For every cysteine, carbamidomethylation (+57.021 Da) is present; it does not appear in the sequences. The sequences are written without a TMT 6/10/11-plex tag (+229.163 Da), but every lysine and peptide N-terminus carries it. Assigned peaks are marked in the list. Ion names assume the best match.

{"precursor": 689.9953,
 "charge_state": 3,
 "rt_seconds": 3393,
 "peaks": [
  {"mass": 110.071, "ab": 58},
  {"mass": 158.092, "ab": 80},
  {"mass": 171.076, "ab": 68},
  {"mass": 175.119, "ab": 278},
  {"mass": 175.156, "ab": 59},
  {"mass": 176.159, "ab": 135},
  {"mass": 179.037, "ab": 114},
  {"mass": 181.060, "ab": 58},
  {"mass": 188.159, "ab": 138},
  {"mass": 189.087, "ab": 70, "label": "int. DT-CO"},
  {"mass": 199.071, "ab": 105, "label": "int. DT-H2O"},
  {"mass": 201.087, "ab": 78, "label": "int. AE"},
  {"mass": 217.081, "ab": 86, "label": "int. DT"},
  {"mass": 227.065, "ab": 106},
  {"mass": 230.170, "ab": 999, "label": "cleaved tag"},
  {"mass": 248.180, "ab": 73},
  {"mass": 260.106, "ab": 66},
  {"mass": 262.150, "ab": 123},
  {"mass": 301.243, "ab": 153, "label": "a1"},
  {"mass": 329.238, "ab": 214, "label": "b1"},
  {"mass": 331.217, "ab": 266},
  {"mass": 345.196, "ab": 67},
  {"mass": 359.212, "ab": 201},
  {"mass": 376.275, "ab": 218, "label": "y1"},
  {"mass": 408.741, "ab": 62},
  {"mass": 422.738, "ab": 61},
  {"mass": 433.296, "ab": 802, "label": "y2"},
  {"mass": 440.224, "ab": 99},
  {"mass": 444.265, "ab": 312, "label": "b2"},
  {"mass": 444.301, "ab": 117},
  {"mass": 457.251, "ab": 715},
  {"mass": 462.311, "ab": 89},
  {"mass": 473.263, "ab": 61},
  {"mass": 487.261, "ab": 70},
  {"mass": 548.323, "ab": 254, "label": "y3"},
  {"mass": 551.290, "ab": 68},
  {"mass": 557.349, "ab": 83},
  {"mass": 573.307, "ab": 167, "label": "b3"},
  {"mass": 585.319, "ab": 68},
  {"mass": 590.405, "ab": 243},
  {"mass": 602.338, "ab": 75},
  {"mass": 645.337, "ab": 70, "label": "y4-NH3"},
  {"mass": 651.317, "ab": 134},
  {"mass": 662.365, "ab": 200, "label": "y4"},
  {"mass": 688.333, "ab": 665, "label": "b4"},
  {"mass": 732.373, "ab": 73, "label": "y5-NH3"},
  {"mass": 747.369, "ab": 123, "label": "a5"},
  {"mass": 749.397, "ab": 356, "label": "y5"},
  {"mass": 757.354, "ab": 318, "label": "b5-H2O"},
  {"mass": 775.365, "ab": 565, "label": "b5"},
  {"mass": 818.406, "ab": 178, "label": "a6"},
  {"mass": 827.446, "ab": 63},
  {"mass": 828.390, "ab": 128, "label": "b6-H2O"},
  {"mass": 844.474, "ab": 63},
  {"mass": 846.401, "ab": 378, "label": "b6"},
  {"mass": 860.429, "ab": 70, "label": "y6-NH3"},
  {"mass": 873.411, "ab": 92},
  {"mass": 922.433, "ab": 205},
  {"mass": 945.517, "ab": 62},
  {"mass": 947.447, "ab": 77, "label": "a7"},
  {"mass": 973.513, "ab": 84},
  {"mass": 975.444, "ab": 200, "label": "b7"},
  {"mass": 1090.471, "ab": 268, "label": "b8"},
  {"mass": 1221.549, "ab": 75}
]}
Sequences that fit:
1. VDEDSAEDTQSNDGK (0.99)
Error: -0.2 ppm; Bond coverage: 13 of 14; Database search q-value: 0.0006; From protein: STE20-like serine/threonine-protein kinase (SLK, Q9H2G2); Residues: 561-575; Taxon: Homo sapiens; Stretches of unproven order: T9-Q10

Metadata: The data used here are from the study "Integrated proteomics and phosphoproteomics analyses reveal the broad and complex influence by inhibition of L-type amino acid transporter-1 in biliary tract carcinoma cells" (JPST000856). organism=Homo sapiens. Sample conditions: strain: KKU-213; material: biliary tract cancer cells; extract: whole proteome. Proteolysis was carried out with trypsin. Spectrometer: Q Exactive.